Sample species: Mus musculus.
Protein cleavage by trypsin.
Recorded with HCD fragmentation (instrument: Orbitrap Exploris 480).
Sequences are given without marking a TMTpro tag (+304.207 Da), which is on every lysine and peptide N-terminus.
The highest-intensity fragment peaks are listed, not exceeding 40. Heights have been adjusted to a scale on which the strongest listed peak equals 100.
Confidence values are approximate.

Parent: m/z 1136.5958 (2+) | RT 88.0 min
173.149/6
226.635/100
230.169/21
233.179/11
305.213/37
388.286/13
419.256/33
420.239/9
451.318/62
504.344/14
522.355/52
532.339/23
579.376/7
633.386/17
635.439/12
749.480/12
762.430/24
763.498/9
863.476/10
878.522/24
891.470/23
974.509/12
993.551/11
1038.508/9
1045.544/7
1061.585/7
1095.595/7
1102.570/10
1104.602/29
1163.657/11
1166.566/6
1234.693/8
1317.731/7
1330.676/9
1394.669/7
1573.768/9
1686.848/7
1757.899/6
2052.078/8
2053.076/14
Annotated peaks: y1 (451.32), y2 (522.36), whole tag (305.21), b1 (419.26), precursor-CH4SO++ (1104.60), b4 (762.43), y5 (878.52), b2 (532.34), b5 (891.47), b3 (633.39), a2 (504.34), b6-CH4SO (974.51), y3 (635.44), y4 (749.48), y8 (1163.66), y6 (993.55), a5 (863.48), b8-CH4SO (1102.57), b10-CH4SO (1330.68), b12-CH4SO (1573.77), b6 (1038.51), y9 (1234.69), y10-CH4SO (1317.73), b7-CH4SO (1045.54), b13-CH4SO (1686.85), b10 (1394.67), b8 (1166.57)
Putative peptide: NLTEEM[+15.9949]AGLDENIAK
Probability correct: 0.99
Modifications: oxidation on M6
Elemental formula: C84[13C]14H164N20[15N]4O34S
Calculated monoisotopic mass: 2271.1914 Da
Bond coverage: 14 of 14
Observed mass: 2271.177 Da
Order not shown by the fragments: none